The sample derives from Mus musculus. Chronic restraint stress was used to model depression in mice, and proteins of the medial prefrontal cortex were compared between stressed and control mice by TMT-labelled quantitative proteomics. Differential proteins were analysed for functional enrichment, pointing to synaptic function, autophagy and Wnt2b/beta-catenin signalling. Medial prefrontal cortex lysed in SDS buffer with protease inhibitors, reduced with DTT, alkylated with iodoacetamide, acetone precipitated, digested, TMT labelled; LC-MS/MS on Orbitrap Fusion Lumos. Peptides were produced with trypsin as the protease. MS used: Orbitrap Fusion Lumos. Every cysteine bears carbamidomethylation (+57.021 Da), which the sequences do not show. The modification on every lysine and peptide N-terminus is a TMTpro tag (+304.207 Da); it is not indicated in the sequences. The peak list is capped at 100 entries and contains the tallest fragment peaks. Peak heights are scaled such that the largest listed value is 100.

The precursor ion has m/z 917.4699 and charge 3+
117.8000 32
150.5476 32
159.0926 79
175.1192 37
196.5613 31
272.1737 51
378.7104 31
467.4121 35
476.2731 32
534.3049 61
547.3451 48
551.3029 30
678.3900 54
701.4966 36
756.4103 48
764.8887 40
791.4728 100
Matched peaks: [(175.1192, "y1"), (272.1737, "y2"), (756.4103, "y6"), (378.7104, "y6++"), (547.3451, "b2"), (678.3900, "b3"), (791.4728, "b4"), (159.0926, "Imm-W")]
Candidates, best first:
1) ELMLWMDGINLQMDAQERPR	90%
Elemental formula: C112[13C]7H193N31[15N]2O35S3; Mass error: +7.4 ppm; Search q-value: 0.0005; Protein match: Spectrin beta chain (Sptbn2, Q68FG2); Location: 1918-1937; Species: Mus musculus